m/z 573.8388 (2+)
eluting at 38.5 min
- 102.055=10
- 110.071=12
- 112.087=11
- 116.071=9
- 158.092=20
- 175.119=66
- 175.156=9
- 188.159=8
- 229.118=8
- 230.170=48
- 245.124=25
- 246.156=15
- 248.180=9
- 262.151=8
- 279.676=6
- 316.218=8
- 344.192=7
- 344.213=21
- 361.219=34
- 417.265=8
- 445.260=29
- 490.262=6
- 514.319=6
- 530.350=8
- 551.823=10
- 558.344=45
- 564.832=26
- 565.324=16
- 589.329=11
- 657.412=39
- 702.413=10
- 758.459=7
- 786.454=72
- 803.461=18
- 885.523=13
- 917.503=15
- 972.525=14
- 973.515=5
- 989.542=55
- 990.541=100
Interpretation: [TMT6plex]-NTIVEVSR 0.99
Molecular formula: C46[13C]4H88N13[15N]O16; Calculated monoisotopic mass: 1145.6607 Da; Bond coverage: 7 of 7; Taxon: Plasmodium falciparum; Termini: one end was not made by the enzyme; Order not shown by the fragments: none
Assigned peaks: 102.055 immonium E | 112.087 immonium R-NH3 | 158.092 y1-NH3 | 175.119 y1 | 229.118 int. VE | 230.170 cleaved tag | 245.124 y2-NH3 | 262.151 y2 | 316.218 a1 | 344.192 y3-NH3 | 344.213 b1 | 361.219 y3 | 417.265 a2 | 445.260 b2 | 490.262 y4 | 530.350 a3 | 558.344 b3 | 564.832 precursor-H2O++ | 565.324 precursor-NH3++ | 589.329 y5 | 657.412 b4 | 702.413 y6 | 758.459 a5 | 786.454 b5 | 803.461 y7 | 885.523 b6

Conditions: The sample under study is from Plasmodium falciparum. The study characterises the rhoptry protein ARO and its interacting protein AIP in Plasmodium falciparum and their role in red blood cell invasion. Proximity biotinylation (DiQ-BioID) was used: parasites expressing PfAIP-2xFKBP-GFP and a mCherry-FRB-BirA* ligase were split into rapalog-treated and untreated cultures, biotinylated proteins were enriched and compared by TMT labelling. Recorded for this sample: material: schizont-infected erythrocytes; genotype: PfAIP-2xFKBP-GFP with mCherry-FRB-BirA* ligase; extract: streptavidin enrichment of biotinylated proteins; method: TMT labelling, nanoLC-MS/MS Q Exactive Plus, positive DDA; mixed samples: rapalog-treated and untreated. The digestion used trypsin.